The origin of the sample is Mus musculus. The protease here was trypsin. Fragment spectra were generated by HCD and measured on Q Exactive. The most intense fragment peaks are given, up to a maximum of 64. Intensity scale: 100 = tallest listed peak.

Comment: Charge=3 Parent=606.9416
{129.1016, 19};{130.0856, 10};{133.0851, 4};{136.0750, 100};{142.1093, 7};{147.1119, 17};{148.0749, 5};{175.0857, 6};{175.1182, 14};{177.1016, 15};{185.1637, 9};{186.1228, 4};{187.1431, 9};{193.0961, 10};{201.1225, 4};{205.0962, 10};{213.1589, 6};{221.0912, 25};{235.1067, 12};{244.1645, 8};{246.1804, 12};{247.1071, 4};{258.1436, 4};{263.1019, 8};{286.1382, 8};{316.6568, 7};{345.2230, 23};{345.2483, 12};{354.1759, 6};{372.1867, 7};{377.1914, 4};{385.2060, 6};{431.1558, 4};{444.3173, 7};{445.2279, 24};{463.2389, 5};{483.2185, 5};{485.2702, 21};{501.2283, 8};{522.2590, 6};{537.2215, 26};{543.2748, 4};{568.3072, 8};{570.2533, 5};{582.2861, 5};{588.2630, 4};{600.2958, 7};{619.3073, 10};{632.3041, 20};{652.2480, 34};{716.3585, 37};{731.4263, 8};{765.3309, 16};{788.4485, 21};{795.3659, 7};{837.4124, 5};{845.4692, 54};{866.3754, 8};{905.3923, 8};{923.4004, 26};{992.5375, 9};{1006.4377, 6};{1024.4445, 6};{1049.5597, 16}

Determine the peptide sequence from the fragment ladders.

Since the precursor at m/z 606.9416 has charge 3+, its neutral mass is 1817.803 Da.

y series read C-terminus first; origin at water plus a proton (19.018):
y1 175.1182: +156.1004 = R
y(n) 377.1914: +202.0732 = a gap, perhaps A + M, or D + S
y(n) 537.2215: +160.0301 = C(+57.02)
y(n) 652.2480: +115.0265 = D
y(n) 765.3309: +113.0829 = L/I
y(n) 866.3754: +101.0445 = T
y(n) 923.4004: +57.0250 = G
y(n) 1024.4445: +101.0441 = T
The gap from the last y ion to the whole peptide (MH+) is 794.37, which corresponds to a gap, left open

Here is the b series, read from the N-terminus and starting from a proton (1.007):
b2 186.1228: +185.1155 = a gap, perhaps G + K
b(n) 372.1867: +186.0639 = a gap, perhaps W, or A + D, or E + G
b(n) 485.2702: +113.0835 = L/I
b(n) 632.3041: +147.0339 = M(+15.99)
b(n) 795.3659: +163.0618 = Y

Combined: [185.1155][186.0639]LM[+15.9949]YTGTLDC[+57.0215][202.0732]R. These steps give only the mass of each gap. L is written for L/I.

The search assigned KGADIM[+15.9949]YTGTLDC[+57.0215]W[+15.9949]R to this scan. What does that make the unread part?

185.1155 = KG (calculated 185.116)
186.0639 = AD (calculated 186.064)
202.0732 = W[+15.9949] (calculated 202.074)
Its calculated mass is 1817.808 Da, and the precursor gives 1817.803.

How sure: 90%
Ions assigned:
175.1182  y1
377.1914  y2
537.2215  y3
652.2480  y4
765.3309  y5
866.3754  y6
923.4004  y7
1024.4445  y8
186.1228  b2
372.1867  b4
485.2702  b5
632.3041  b6
316.6568  b6^2
795.3659  b7
905.3923  y7-H2O
1006.4377  y8-H2O
354.1759  b4-H2O
568.3072  b6-CH4SO
136.0750  immonium Y